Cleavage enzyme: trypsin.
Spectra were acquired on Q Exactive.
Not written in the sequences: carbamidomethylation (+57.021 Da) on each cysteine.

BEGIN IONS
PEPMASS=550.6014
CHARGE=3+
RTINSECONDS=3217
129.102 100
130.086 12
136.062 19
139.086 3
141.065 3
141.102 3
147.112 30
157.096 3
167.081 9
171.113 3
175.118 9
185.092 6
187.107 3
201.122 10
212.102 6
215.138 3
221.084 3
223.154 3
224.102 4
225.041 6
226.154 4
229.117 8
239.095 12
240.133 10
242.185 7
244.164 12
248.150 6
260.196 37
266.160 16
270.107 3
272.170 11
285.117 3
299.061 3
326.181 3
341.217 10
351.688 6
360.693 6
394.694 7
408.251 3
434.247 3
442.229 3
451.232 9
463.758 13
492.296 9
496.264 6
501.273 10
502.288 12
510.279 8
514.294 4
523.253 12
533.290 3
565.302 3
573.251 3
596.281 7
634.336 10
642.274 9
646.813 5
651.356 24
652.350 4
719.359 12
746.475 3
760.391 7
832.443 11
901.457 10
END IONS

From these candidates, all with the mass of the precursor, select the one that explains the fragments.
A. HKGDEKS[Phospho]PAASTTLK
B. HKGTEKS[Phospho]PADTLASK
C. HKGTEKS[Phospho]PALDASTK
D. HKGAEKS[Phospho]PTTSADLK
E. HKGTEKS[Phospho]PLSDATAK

Best fit: D

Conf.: 0.99
Fragment annotation: y1-18 (129.10), y1-17 (130.09), y1 (147.11), y2-18 (242.19), b2-18 (248.15), y2 (260.20), b2 (266.16), b6(2+) (326.18), b7-98(2+) (360.69), y9-98(2+) (451.23), y5 (533.29), internal PTTSAD (573.25), y6 (634.34), b13-98(2+) (646.81), b6 (651.36), y8 (832.44), y9-98 (901.46)